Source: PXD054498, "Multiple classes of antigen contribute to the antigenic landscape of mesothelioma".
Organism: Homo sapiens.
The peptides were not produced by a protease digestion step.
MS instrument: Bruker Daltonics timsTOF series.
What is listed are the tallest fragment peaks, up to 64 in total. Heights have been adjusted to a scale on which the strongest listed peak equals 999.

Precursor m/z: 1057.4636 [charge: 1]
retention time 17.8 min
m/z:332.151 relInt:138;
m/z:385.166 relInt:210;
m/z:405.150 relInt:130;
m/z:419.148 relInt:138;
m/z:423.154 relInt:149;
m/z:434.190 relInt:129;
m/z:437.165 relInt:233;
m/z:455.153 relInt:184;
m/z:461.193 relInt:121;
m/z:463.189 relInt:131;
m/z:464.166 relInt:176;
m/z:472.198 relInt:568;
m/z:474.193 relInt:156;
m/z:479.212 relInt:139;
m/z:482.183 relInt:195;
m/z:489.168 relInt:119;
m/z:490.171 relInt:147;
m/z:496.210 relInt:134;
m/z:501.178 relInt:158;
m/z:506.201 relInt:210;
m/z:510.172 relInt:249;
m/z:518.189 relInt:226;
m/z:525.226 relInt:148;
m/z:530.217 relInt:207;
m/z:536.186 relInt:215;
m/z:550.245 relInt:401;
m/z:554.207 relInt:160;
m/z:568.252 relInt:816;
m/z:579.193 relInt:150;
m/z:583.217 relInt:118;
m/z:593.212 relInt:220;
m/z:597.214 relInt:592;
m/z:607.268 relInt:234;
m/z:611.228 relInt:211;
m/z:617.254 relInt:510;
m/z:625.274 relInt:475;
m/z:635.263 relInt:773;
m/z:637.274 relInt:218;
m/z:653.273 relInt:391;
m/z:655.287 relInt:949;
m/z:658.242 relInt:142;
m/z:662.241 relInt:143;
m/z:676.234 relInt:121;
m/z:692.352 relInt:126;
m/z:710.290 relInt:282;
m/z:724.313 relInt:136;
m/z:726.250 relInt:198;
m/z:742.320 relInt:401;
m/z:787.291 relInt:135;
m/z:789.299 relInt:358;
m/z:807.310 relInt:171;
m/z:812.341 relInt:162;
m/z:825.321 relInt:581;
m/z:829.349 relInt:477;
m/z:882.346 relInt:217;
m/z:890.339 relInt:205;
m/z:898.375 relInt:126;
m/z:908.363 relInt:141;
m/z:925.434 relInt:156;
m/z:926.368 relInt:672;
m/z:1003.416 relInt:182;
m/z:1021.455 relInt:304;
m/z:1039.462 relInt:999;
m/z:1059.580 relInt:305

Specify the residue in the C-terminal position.
Residue: leucine or isoleucine (L/I).

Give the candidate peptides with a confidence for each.
VESSSYGDTL, probability 99%

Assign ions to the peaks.
prec-18 1039.462 | y6 655.287 | y5 568.252 | b6-18 635.263 | b9 926.368 | b8 825.321 | b5-18 472.198 | y8 829.349 | a6 625.274 | y5-18 550.245 | y7 742.320 | b6 653.273 | b7 710.290 | int(YGDT) 437.165 | y6-18 637.274 | b8-18 807.310 | int(SYGD) 423.154 | b9-18 908.363 | y7-18 724.313 | a9 898.375